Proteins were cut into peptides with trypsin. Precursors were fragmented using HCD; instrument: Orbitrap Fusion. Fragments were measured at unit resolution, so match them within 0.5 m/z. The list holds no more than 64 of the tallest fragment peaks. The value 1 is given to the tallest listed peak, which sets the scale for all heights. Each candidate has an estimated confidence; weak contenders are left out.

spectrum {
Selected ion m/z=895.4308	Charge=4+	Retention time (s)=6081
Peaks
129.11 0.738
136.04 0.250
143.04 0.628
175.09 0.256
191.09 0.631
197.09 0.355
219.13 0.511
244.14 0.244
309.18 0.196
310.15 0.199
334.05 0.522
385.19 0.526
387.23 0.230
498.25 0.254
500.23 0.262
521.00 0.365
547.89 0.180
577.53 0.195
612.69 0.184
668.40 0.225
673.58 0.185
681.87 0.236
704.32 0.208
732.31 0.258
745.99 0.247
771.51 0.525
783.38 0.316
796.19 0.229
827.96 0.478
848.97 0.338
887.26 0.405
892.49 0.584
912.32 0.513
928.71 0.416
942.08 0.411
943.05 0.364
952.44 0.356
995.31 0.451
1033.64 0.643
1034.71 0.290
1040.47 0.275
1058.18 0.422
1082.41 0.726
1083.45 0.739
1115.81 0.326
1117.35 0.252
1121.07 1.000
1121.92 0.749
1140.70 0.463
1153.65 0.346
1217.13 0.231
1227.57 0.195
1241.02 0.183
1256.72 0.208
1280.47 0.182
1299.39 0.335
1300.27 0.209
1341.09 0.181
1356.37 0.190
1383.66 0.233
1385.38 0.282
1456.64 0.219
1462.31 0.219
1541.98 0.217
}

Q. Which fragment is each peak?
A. y1 175.09 | y3 385.19 | y4 498.25 | y6 668.40 | y7 783.38 | y8 912.32 | y9 1040.47 | y9^2+ 521.00 | y10 1153.65 | y10^2+ 577.53 | y12 1383.66 | y14 1541.98 | y14^2+ 771.51 | y15^2+ 827.96 | y16^2+ 892.49 | y17^2+ 942.08 | y21^2+ 1140.70 | y25^3+ 928.71 | y26^3+ 952.44 | y27^3+ 995.31 | y28^3+ 1033.64 | y30^3+ 1121.07 | b2 219.13 | b3 334.05 | b7 796.19 | b9 1083.45 | b11 1299.39 | b15^2+ 848.97 | a2 191.09 | b11 13C 1300.27

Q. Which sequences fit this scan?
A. {"SMDFDEAMRSEPTQAVELSADDIKEDGIIPLR": "near certain"}

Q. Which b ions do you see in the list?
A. b2, b3, b7, b9, b11 and b15.